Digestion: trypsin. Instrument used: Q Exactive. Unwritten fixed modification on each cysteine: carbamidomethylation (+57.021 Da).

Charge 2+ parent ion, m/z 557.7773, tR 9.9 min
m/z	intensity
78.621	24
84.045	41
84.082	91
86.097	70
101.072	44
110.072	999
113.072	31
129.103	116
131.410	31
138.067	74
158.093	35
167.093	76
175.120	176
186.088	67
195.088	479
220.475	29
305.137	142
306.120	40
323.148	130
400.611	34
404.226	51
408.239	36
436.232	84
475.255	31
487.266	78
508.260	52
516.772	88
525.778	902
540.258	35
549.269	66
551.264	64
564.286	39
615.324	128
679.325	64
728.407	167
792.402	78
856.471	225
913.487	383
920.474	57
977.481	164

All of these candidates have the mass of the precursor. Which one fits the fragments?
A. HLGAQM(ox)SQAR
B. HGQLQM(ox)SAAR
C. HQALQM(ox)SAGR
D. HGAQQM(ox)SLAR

B fits best. Compare the matched b and y ions: 2 for A, 11 for B, 2 for C and 4 for D.

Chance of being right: 99%
Annotation:
mz,ion
84.045,Imm-Q-NH3
86.097,Imm-L/I
101.072,Imm-Q
110.072,Imm-H
158.093,y1-NH3
167.093,a2
175.120,y1
186.088,int GQ
195.088,b2
305.137,b3-H2O
306.120,b3-NH3
323.148,b3
404.226,y4
408.239,a4
436.232,b4
487.266,y5-CH4SO
525.778,precursor-CH4SO++
549.269,precursor-NH3++
551.264,y5
564.286,b5
615.324,y6-CH4SO
679.325,y6
728.407,y7-CH4SO
792.402,y7
856.471,y8-CH4SO
913.487,y9-CH4SO
920.474,y8
977.481,y9